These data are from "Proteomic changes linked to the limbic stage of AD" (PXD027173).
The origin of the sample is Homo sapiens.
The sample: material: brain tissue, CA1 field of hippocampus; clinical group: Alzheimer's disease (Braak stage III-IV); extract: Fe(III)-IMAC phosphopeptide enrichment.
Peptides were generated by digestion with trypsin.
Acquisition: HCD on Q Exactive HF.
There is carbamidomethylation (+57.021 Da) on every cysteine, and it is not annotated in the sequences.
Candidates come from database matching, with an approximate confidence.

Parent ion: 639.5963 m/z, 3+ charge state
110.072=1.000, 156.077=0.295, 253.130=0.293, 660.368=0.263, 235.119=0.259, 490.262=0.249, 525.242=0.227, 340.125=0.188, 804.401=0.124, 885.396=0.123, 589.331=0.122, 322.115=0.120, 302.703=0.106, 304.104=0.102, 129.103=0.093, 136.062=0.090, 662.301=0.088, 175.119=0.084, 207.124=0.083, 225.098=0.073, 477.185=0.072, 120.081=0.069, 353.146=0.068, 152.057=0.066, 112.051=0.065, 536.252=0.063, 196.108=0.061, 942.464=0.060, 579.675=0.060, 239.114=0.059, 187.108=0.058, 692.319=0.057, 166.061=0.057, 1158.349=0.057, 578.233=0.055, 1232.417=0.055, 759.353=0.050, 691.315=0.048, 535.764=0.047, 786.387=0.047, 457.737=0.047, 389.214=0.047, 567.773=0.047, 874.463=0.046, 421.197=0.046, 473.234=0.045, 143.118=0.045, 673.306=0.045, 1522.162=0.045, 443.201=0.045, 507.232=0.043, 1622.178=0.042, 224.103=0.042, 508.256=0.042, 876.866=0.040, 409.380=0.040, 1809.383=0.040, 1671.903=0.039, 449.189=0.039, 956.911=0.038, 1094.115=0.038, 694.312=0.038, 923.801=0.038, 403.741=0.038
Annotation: [(175.12, "y1"), (389.21, "y3"), (473.23, "y4-NH3"), (490.26, "y4"), (579.68, "b10++"), (589.33, "y5"), (660.37, "y6"), (874.46, "y8"), (1158.35, "b10")]
Candidates:
1) TAKDS(ph)DDDDDVAVTVDR, probability 0.60
2) T(ph)AKDSDDDDDVAVTVDR, probability 0.25
The doubt is over which residue is modified.
From protein: Syntaxin-1A (STX1A, Q16623)
Residues: 10-26